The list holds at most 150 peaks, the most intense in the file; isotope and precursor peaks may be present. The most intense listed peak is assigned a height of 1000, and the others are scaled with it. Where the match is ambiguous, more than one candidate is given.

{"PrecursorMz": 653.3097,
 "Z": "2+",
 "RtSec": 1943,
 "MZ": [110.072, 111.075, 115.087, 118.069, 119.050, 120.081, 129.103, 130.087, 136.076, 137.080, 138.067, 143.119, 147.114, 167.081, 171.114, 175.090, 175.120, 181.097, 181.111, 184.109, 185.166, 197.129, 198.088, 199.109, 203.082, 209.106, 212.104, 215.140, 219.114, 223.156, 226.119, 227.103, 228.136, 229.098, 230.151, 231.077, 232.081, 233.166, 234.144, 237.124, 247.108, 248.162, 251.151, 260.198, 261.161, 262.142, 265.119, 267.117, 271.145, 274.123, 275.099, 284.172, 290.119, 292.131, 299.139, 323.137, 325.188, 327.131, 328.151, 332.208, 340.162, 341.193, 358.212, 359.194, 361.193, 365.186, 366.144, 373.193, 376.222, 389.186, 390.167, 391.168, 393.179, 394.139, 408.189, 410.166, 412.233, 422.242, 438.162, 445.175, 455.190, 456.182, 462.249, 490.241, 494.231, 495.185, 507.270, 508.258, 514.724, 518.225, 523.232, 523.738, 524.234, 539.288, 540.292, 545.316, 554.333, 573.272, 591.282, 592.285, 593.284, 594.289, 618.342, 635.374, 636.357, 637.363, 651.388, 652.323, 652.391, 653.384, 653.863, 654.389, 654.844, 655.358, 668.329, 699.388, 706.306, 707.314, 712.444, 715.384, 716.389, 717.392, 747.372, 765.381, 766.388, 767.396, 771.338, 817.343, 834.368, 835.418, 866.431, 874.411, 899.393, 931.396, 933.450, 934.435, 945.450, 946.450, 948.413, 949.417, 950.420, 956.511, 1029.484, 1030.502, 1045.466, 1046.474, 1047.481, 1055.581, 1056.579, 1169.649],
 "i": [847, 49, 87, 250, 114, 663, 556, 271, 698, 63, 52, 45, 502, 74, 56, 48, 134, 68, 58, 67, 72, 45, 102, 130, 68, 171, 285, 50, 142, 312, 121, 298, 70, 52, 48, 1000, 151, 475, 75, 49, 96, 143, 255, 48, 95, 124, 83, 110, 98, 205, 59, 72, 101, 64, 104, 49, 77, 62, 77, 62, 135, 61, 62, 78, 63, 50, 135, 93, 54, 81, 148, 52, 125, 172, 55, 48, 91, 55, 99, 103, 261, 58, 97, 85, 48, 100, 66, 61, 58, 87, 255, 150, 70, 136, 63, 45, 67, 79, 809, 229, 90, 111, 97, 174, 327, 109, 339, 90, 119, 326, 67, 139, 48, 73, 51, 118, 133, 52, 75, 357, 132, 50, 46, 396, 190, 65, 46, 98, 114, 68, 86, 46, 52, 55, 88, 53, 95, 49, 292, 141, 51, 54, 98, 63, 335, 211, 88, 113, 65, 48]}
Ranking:
- LFPNQDPTMDK [high, 99%]
Precursor error: -1.7 ppm; Explained intensity: 31%; Bonds covered: 9 of 10; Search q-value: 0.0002; Order not shown by the fragments: L1-F2
Annotation:
m/z 120.081: immonium F
m/z 129.103: y1-H2O
m/z 130.087: y1-NH3
m/z 147.114: y1
m/z 233.166: a2
m/z 261.161: b2
m/z 262.142: y2
m/z 340.162: int(PNQ)
m/z 358.212: b3
m/z 393.179: y3
m/z 445.175: int(DPTM)
m/z 455.190: int(PNQD)
m/z 494.231: y4
m/z 514.724: y9-NH3^2
m/z 523.232: y9^2
m/z 523.738: y9^2+i
m/z 573.272: y5-H2O
m/z 591.282: y5
m/z 592.285: y5+i
m/z 593.284: y5+2i
m/z 706.306: y6
m/z 707.314: y6+i
m/z 817.343: y7-NH3
m/z 834.368: y7
m/z 931.396: y8-NH3
m/z 948.413: y8
m/z 949.417: y8+i
m/z 950.420: y8+2i
m/z 1045.466: y9
m/z 1046.474: y9+i
m/z 1047.481: y9+2i

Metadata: Proteins were digested with trypsin. Ion dissociation was performed by HCD.